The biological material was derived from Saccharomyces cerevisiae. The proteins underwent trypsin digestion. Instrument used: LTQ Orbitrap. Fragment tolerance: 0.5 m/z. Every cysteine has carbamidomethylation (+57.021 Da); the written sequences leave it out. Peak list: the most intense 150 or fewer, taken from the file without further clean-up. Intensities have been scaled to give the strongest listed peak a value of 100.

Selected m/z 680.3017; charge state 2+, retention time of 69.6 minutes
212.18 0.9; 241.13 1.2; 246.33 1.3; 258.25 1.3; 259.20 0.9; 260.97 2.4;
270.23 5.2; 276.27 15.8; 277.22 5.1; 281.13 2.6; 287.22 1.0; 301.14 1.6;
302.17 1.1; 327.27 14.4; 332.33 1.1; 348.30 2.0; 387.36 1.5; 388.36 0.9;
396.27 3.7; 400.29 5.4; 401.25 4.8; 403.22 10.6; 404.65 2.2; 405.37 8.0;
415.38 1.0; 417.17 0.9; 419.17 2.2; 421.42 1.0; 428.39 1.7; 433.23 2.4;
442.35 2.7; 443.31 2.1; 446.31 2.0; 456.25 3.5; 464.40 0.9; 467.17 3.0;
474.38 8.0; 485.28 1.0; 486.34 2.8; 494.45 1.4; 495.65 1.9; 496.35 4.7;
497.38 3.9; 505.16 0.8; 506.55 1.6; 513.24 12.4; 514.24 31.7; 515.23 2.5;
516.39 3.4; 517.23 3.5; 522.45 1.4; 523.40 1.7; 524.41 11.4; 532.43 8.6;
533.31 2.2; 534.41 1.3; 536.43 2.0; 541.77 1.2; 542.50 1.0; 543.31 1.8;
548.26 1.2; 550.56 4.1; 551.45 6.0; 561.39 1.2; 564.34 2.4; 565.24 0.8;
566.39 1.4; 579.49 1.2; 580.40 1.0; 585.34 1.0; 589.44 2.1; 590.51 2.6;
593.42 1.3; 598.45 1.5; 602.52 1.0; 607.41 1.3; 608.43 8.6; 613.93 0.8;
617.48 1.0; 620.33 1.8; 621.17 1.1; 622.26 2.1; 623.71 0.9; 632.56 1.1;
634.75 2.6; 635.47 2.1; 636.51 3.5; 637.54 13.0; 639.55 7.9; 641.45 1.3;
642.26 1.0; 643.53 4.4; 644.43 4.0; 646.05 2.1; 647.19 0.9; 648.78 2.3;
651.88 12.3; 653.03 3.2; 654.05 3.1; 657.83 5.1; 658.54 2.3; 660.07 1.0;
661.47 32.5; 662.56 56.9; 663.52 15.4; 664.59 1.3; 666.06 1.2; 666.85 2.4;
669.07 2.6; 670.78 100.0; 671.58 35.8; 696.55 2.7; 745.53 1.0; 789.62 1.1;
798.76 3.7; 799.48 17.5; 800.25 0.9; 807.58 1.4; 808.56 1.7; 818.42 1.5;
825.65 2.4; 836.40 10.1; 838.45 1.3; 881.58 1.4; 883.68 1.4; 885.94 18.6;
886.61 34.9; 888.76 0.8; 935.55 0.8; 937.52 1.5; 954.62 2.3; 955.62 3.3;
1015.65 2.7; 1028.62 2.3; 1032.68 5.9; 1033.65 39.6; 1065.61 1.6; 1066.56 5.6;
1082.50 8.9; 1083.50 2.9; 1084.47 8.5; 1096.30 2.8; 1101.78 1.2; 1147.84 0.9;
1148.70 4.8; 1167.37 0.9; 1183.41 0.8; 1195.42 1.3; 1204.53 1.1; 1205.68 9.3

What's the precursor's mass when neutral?
1358.589 Da. Working: subtract the proton mass 1.00728 from the m/z, then multiply by 2.

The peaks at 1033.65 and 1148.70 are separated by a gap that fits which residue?
They sit 115.05 apart, and that matches aspartate (D) (residue mass 115.03).

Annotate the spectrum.
524.41 is y4; 639.55 is y5; 799.48 is y6; 400.29 is y6++; 886.61 is y7; 1033.65 is y8; 1148.70 is y9; 1205.68 is y10; 651.88 is y11++; 327.27 is b4; 474.38 is b5; 836.40 is b8; 1015.65 is y8-H2O; 456.25 is b5-H2O

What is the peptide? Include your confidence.
GPGDFSCDLETR(+6)
Estimated confidence: 99%